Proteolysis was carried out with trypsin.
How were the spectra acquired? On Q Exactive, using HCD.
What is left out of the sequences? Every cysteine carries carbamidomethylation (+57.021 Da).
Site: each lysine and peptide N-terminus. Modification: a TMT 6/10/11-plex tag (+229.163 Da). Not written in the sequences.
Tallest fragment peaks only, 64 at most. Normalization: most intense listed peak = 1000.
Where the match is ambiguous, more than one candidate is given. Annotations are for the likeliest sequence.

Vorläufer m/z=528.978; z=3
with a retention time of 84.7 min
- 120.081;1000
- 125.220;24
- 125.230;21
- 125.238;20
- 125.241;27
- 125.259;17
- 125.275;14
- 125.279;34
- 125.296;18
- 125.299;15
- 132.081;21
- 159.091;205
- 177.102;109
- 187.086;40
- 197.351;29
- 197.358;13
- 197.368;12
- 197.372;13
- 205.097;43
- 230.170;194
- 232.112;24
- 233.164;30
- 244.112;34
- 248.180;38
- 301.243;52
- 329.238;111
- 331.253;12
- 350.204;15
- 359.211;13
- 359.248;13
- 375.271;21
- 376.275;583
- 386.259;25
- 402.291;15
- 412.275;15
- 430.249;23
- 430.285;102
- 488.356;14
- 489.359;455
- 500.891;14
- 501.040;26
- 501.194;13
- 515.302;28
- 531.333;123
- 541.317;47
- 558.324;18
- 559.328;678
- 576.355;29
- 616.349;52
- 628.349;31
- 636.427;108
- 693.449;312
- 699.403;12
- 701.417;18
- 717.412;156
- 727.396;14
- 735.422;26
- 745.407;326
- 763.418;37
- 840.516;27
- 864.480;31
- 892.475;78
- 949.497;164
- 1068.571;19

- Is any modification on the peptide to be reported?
  Nope.

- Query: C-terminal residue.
  The residue is lysine (K).

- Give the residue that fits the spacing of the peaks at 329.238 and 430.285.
  Gap 101.047: threonine (T), residue mass 101.048.

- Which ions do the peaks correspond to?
  imm F (120.08) | imm W (159.09) | FG-CO internal (177.10) | FG internal (205.10) | whole tag (230.17) | a1 (301.24) | b1 (329.24) | y1-NH3 (359.25) | y1 (376.28) | a2 (402.29) | b2-H2O (412.28) | b2 (430.29) | y2 (489.36) | a3 (531.33) | b3-H2O (541.32) | b3 (559.33) | y3 (636.43) | y4 (693.45) | a4 (717.41) | b4-H2O (727.40) | b4 (745.41) | y5 (840.52) | a5 (864.48) | b5 (892.48) | b6 (949.50)

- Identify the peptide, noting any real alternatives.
  VTEWFGFLK (very strong, 99%)

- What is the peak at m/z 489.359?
  Assignment for m/z 489.359: y2, i.e. the last 2 residues (LK), charge 1+.